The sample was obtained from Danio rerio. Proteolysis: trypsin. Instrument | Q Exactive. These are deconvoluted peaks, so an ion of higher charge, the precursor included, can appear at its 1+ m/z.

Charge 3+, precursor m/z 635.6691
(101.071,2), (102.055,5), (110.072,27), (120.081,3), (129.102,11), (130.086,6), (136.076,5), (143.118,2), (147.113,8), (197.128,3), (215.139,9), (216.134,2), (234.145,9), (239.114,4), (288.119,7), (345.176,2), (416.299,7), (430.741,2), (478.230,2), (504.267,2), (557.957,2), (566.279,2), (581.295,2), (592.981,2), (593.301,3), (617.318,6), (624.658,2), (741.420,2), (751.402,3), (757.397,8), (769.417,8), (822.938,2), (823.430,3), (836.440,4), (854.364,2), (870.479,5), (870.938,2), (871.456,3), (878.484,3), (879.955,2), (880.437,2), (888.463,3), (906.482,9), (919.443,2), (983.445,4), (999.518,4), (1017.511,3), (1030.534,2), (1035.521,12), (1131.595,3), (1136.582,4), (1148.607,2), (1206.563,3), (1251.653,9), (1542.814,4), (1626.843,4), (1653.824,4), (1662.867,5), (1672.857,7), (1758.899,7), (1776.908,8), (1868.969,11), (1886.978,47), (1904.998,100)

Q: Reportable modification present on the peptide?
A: No, none to report.

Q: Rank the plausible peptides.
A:
* EIERLQHEITRHESK (firm)

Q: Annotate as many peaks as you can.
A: 101.071 (Q immonium), 102.055 (a1), 110.072 (H immonium), 129.102 (y1-H2O), 130.086 (y1-NH3), 147.113 (y1), 215.139 (a2), 216.134 (y2-H2O), 234.145 (y2), 345.176 (y3-H2O), 741.420 (a6), 751.402 (b6-H2O), 757.397 (y6), 769.417 (b6), 822.938 (y13-H2O++), 823.430 (y13-NH3++), 836.440 (b13++), 870.479 (y7), 870.938 (b14-H2O++), 878.484 (a7), 879.955 (b14++), 906.482 (b7), 999.518 (y8), 1017.511 (b8-H2O), 1035.521 (b8), 1136.582 (y9), 1148.607 (b9), 1542.814 (b12), 1662.867 (y13), 1758.899 (b14), 1904.998 (parent)

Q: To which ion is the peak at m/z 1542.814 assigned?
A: Assignment for m/z 1542.814: b12, i.e. the first 12 residues (EIERLQHEITRH), charge 1+.

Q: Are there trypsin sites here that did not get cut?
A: Cleavage did not occur after R4 and R11; the total is 2.